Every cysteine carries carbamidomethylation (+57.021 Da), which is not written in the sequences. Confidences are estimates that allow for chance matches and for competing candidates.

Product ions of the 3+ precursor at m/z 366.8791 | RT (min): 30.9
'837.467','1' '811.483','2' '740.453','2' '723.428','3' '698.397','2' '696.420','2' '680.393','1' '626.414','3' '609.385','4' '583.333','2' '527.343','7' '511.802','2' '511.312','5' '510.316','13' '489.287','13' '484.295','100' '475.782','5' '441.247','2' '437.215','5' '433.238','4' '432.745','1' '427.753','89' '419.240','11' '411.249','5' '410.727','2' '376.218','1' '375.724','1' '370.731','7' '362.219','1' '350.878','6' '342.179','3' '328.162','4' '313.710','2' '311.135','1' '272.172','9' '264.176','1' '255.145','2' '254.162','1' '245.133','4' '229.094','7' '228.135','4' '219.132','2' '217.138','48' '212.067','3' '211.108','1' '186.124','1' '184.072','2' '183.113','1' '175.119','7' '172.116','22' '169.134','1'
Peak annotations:
175.119  y1
272.172  y2
527.343  y4
264.176  y4++
626.414  y5
313.710  y5++
740.453  y6
370.731  y6++
427.753  y7++
484.295  y8++
245.133  b2
254.162  y2-H2O
255.145  y2-NH3
411.249  y3-NH3
510.316  y4-NH3
609.385  y5-NH3
723.428  y6-NH3
362.219  y6-NH3++
837.467  y7-NH3
419.240  y7-NH3++
475.782  y8-NH3++
217.138  a2
228.135  int(LN)
229.094  int(NN)
328.162  int(NNV)
342.179  int(LNN)
441.247  int(LNNV)
Candidates, best first: {"MLNNVVRPR": "99%"}
Chemical formula: C46H83N17O12S
Theoretical neutral mass: 1097.6128 Da
Cleavages seen: 7 of 8

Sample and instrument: The sample under study is from Homo sapiens. MS2 fragmentation method: HCD.